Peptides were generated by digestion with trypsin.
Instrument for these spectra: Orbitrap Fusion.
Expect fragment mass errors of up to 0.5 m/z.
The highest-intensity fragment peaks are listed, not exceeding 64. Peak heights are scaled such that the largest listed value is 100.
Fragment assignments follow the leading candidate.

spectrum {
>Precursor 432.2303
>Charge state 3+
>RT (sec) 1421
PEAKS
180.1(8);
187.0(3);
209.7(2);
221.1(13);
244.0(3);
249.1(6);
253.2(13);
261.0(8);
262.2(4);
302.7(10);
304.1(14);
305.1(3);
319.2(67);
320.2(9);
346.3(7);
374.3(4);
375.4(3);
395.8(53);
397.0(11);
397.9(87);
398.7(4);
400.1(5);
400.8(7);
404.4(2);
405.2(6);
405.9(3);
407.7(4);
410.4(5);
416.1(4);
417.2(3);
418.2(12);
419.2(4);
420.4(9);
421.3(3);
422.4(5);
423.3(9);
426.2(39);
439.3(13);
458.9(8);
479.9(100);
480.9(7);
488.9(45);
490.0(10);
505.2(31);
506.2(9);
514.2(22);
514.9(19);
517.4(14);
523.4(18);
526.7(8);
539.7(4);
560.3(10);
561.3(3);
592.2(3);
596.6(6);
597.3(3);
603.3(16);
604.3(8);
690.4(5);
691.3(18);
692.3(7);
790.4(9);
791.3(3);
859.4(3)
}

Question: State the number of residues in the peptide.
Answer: 12 residues in total.

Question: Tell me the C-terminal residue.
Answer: R, that is, arginine.

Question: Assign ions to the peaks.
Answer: 319.2 -> y3 +GSR; 418.2 -> y4 +V; 505.2 -> y5 +S; 253.2 -> y5^2+; 302.7 -> y6^2+ +V; 592.2 -> b5; 691.3 -> b6 +V; 790.4 -> b7 +V; 395.8 -> b7^2+; 439.3 -> b8^2+ +S; 488.9 -> b9^2+ +V; 517.4 -> b10^2+ +G; 859.4 -> b8-H2O; 479.9 -> b9-H2O^2+; 426.2 -> prec-H2O^3+; 419.2 -> y4 M+1; 506.2 -> y5 M+1; 692.3 -> b6 M+1; 791.3 -> b7 M+1

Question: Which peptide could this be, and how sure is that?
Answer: HPEVEVVSVGSR (firm)

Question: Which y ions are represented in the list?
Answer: y3, y4, y5 and y6.

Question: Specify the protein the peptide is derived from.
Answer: N-acetyl-gamma-glutamyl-phosphate reductase (argC, A0AAC9W4J3), residues 24 to 35.

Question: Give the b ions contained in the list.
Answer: b5, b6, b7, b8, b9 and b10.